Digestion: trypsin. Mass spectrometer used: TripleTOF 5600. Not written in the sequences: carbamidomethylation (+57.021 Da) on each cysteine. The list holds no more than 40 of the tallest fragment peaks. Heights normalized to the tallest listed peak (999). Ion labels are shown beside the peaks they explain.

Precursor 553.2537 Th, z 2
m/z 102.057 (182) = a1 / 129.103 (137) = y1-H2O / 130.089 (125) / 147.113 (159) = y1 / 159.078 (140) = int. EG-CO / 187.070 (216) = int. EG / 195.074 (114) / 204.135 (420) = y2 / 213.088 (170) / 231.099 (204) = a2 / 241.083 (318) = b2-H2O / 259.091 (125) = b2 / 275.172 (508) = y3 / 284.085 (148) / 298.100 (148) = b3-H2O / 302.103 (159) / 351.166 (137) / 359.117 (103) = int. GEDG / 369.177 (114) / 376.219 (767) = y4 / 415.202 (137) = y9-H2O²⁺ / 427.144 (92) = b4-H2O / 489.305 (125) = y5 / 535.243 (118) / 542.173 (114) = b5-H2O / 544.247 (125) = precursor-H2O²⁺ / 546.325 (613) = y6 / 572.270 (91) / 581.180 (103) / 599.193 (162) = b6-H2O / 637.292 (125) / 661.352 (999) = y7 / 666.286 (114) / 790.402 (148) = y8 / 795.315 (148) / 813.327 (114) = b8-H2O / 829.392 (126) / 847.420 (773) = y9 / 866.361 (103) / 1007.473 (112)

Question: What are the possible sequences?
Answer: EEGEDGLTAGK, 0.99

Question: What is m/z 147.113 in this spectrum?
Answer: m/z 147.113, ion y1, the last residue (K), charge 1+.

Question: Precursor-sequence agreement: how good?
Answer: That is an error of -0.6 ppm, since the calculated m/z is 553.2540.

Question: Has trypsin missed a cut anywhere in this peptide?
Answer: It has none.

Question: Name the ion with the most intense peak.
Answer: Ion y7 is the peak at m/z 661.352: the last 7 residues (DGLTAGK), charge 1+.